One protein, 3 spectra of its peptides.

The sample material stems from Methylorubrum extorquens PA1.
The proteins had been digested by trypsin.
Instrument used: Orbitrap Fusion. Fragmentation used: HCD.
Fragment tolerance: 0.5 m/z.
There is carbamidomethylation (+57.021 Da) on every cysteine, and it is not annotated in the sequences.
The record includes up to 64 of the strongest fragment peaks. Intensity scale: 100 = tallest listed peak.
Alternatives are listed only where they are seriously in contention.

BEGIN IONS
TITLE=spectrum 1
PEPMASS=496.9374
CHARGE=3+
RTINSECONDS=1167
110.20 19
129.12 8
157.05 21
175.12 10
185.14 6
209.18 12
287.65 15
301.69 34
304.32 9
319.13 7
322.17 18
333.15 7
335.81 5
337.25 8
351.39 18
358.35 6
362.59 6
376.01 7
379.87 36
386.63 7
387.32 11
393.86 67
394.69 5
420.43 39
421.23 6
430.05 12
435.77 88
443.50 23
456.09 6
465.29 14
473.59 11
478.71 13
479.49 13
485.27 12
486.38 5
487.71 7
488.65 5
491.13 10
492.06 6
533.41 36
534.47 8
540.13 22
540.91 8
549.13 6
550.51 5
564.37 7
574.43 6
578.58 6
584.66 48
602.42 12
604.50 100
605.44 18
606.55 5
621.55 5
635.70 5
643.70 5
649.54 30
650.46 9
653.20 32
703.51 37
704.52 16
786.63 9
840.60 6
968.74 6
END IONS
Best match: ALHAQGAHVALSGTR 0.99
What each peak is:
- 604.50: y6
- 435.77: y13+++
- 393.86: b8++
- 584.66: y12++
- 420.43: y4
- 703.51: y7
- 533.41: y5
- 653.20: y13++
- 649.54: b7
- 443.50: b9++
- 540.13: y11-H2O++
- 110.20: immonium H
- 605.44: y6 isotope
- 322.17: b3
- 704.52: y7 isotope
- 478.71: b10++
- 473.59: y14+++
- 491.13: prec-H2O+++
- 175.12: y1
- 304.32: b3-H2O
- 650.46: b7 isotope
- 786.63: b8
- 534.47: y5 isotope
- 333.15: y3
- 968.74: y10
- 840.60: y8
- 549.13: y11++
- 578.58: b6
- 185.14: b2

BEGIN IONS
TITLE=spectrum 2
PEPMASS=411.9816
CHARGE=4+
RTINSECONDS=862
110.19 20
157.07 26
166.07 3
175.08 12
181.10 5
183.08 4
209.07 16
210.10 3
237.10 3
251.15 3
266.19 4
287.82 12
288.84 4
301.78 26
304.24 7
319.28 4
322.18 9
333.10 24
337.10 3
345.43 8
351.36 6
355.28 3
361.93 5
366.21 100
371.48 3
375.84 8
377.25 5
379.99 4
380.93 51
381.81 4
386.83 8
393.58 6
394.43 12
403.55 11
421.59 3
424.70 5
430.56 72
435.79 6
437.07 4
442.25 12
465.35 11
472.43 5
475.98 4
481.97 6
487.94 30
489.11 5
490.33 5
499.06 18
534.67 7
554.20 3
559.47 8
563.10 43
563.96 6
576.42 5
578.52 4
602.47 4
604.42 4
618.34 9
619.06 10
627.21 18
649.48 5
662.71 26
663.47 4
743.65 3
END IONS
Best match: ALHAQGAHVALSGTRR 0.99
What each peak is:
- 430.56: y8++
- 380.93: y7++
- 563.10: y11++
- 487.94: y14+++
- 157.07: a2 or y1-H2O
- 662.71: y13++
- 333.10: y9+++
- 110.19: immonium H
- 499.06: y9++
- 627.21: y12++
- 175.08: y1
- 442.25: y13+++
- 322.18: b3
- 375.84: y11+++
- 345.43: y6++
- 576.42: y5

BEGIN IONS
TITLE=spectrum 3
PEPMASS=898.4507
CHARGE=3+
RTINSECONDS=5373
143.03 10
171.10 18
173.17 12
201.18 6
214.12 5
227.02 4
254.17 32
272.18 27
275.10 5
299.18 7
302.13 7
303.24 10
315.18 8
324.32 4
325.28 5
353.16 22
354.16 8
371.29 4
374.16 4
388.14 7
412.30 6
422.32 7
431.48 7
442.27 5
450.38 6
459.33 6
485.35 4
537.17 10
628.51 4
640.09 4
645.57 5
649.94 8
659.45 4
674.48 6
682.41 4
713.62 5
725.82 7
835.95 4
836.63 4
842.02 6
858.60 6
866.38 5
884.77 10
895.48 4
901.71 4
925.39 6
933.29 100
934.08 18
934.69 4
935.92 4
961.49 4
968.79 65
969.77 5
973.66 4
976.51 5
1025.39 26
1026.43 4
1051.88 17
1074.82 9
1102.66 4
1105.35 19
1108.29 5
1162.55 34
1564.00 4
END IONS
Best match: GITVNCIAPGFISSAMTDALNEKQR 0.99
What each peak is:
- 933.29: y17++
- 968.79: y18++
- 1162.55: y21++
- 254.17: b3-H2O
- 272.18: b3
- 1025.39: y19++
- 353.16: b4-H2O
- 1105.35: y20++
- 171.10: b2
- 303.24: y2
- 143.03: a2
- 884.77: y16++
- 1074.82: y9
- 431.48: y3
- 725.82: y13++
- 674.48: y5
- 858.60: y7
- 371.29: b4
- 1102.66: a11
- 485.35: b5
- 1564.00: y14
- 682.41: y12++
- 973.66: y8

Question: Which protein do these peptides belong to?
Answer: 3-oxoacyl-[acyl-carrier-protein] reductase (fabG, A0A1P8QKX0).

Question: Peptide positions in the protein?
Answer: ALHAQGAHVALSGTR (25-39), ALHAQGAHVALSGTRR (25-40), GITVNCIAPGFISSAMTDALNEKQR (175-199).

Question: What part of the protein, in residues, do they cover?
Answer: The sequence coverage is 41 of 246 residues, equal to 17%.